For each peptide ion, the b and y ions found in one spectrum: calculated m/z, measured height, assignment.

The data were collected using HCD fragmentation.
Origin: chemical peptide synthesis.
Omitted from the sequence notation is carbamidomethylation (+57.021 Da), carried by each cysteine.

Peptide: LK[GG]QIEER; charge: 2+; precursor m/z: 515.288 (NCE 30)
{175.119, 180} [y_1]
{304.162, 110} [y_2]
{356.229, 120} [b_2]
{433.204, 180} [y_3]
{458.746, 330} [y_6^2]
{484.288, 120} [b_3]
{546.288, 300} [y_4]
{597.372, 40} [b_4]
{674.347, 1000} [y_5]
{916.485, 170} [y_6]

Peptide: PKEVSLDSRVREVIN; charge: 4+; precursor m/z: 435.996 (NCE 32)
{226.155, 40} [b_2]
{271.153, 20} [b_5^2]
{327.695, 10} [b_6^2]
{355.198, 30} [b_3]
{385.208, 40} [b_7^2]
{443.267, 60} [y_7^2]
{454.266, 20} [b_4]
{486.783, 450} [y_8^2]
{541.298, 80} [b_5]
{544.296, 1000} [y_9^2]
{548.641, 10} [y_14^3]
{556.309, 10} [b_10^2]
{600.838, 180} [y_10^2]
{630.357, 20} [y_5]
{644.354, 60} [y_11^2]

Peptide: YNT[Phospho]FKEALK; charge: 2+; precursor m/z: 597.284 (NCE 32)
{147.113, 1000} [y_1]
{260.197, 250} [y_2]
{278.114, 760} [b_2]
{331.234, 350} [y_3]
{368.224, 30} [y_6^2]
{459.128, 220} [b_3]
{460.277, 400} [y_4]
{515.752, 210} [y_8^2]
{588.372, 560} [y_5]
{734.291, 30} [b_5]
{735.440, 880} [y_6]
{863.333, 90} [b_6]
{916.454, 150} [y_7]
{934.371, 170} [b_7]
{1030.497, 110} [y_8]
{1047.455, 110} [b_8]